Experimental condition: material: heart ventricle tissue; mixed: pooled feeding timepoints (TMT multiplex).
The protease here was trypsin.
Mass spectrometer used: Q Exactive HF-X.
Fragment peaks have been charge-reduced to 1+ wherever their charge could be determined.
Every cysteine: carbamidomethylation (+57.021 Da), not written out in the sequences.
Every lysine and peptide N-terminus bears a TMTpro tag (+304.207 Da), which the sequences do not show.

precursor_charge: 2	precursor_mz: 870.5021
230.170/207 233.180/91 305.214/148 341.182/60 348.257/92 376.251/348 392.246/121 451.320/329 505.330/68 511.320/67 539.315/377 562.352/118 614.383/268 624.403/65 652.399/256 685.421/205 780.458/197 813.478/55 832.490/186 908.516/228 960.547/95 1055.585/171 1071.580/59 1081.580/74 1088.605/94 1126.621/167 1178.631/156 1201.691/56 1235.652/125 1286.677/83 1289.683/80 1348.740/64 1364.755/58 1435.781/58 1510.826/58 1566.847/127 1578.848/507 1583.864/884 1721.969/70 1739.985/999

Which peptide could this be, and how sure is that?
AYIQQFAYK, very strong

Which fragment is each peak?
{"451.320": "y1", "614.383": "y2", "685.421": "y3", "832.490": "y4", "960.547": "y5", "1088.605": "y6", "1201.691": "y7", "1364.755": "y8", "376.251": "b1", "539.315": "b2", "652.399": "b3", "780.458": "b4", "908.516": "b5", "1055.585": "b6", "1126.621": "b7", "1289.683": "b8", "1071.580": "y6-NH3", "348.257": "a1", "511.320": "a2", "624.403": "a3", "305.214": "intact tag"}